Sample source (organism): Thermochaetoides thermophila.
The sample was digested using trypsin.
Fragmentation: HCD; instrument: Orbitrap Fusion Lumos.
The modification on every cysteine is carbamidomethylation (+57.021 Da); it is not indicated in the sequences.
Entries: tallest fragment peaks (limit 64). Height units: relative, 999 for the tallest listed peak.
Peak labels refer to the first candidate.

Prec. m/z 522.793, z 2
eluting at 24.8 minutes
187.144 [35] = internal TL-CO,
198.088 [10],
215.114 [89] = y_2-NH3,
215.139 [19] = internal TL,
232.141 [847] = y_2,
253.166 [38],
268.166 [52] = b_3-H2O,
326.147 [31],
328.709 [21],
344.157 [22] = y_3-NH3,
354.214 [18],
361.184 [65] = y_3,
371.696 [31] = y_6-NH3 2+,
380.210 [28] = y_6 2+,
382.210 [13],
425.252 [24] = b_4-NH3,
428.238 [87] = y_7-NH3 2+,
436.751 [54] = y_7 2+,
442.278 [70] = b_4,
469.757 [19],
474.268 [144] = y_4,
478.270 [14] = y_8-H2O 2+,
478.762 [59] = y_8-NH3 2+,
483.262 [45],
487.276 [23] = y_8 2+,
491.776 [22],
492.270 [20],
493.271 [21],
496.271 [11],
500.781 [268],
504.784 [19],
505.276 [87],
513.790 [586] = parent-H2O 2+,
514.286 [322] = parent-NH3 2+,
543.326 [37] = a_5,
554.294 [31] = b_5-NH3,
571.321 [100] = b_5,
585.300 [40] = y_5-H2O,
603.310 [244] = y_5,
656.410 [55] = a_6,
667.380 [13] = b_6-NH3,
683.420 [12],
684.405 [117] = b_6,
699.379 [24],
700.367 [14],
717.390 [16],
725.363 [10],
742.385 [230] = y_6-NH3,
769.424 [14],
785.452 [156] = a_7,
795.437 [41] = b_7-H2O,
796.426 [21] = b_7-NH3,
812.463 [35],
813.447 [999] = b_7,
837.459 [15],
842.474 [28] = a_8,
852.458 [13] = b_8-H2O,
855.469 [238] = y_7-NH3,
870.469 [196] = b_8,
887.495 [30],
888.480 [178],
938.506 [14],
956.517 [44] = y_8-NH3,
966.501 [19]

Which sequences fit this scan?
- ATLREIEGR, probability 99%

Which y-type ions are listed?
y2, y3, y4, y5, y6, y7 and y8.

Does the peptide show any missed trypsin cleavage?
Missed after R4; count 1.